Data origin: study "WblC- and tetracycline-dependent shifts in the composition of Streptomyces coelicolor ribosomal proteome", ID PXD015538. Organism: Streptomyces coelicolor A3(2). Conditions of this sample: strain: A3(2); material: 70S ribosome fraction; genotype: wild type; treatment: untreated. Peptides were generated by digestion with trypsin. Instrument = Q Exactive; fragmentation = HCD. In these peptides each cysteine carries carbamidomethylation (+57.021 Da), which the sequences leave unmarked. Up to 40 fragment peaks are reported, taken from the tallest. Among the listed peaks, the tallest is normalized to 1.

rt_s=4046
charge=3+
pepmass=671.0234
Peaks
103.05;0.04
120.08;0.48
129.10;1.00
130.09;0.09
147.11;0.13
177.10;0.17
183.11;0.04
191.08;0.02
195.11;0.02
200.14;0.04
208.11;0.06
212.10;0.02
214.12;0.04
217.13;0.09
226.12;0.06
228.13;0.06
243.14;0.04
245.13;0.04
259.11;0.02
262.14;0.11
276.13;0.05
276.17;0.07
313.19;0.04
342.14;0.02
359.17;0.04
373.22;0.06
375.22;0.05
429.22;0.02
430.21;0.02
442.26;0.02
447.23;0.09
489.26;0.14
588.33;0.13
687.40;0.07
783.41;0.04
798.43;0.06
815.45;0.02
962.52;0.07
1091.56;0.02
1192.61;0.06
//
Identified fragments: 147.11 y1, 262.14 y2, 375.22 y3, 489.26 y4, 588.33 y5, 687.40 y6, 815.45 y7, 962.52 y8, 1091.56 y9, 1192.61 y10, 447.23 b4, 129.10 y1-H2O, 130.09 y1-NH3, 798.43 y7-NH3, 429.22 b4-H2O, 430.21 b4-NH3, 177.10 a2, 200.14 int(QV-CO), 212.10 int(NP), 214.12 int(VN), 217.13 int(PF-CO), 228.13 int(QV), 243.14 int(KN), 245.13 int(PF), 276.13 int(FQ), 276.17 int(FK), 313.19 int(VVN), 359.17 int(NPF), 373.22 int(PFK), 120.08 imm. F
Best hit: GFKNPFKTEFQVVNLDK [high]
Modified residues: none | Precursor error: -4.5 ppm | Share of listed intensity explained: 91% | Cleavages seen: 11 of 16 | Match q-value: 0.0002 | Taxon: Streptomyces coelicolor | Measured neutral mass: 2010.048 Da | Residues the ladder does not order: G1-N4, P5-K7